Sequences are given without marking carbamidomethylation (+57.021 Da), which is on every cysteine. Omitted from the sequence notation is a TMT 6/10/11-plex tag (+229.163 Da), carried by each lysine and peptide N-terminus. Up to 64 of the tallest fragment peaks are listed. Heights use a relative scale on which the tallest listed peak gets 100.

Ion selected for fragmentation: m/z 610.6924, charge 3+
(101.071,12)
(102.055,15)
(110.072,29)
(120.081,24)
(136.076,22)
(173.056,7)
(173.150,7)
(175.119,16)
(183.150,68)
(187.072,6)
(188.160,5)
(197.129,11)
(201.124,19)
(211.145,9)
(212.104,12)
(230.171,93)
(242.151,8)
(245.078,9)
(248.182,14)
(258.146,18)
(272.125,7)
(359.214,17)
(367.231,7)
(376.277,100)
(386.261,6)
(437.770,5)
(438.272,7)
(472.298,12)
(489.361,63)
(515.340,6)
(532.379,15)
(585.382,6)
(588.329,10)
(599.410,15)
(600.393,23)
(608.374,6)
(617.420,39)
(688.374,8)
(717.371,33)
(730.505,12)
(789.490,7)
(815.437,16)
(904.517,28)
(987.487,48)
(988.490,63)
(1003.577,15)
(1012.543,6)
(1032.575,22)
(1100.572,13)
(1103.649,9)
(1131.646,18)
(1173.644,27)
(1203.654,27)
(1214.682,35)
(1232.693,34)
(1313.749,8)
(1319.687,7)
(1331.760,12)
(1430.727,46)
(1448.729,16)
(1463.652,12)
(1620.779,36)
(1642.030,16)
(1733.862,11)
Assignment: EIDEVGDLLQLK - very high
Elemental formula: C76[13C]8H142N16[15N]2O26
Precursor error: +0.1 ppm
Share of listed intensity explained: 36%
Backbone bonds with an ion: 8 of 11
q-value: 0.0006
Order not shown by the fragments: D3-V5, G6-D7
Annotated peaks:
| m/z | ion |
|---|---|
| 101.071 | Q immonium |
| 102.055 | E immonium |
| 230.171 | cleaved tag |
| 272.125 | VGD internal |
| 359.214 | b1 |
| 376.277 | y1 |
| 472.298 | b2 |
| 489.361 | y2 |
| 599.410 | y3-H2O |
| 600.393 | y3-NH3 |
| 617.420 | y3 |
| 730.505 | y4 |
| 815.437 | b5 |
| 987.487 | b7 |
| 1100.572 | b8 |

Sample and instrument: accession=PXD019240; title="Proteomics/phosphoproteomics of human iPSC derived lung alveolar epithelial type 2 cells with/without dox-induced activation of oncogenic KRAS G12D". The sample is from Homo sapiens. Experimental condition: strain: iPSC line with NKX2-1 GFP and SFTPC tdTomato reporters; material: iPSC-derived alveolar epithelial type 2 cells; genotype: doxycycline-inducible KRAS G12D in AAVS1; extract: whole proteome; tmt mix: doxycycline vs vehicle. Proteins were digested with trypsin. Analysis was carried out on Q Exactive HF-X. Fragment peaks have been charge-reduced to 1+ wherever their charge could be determined.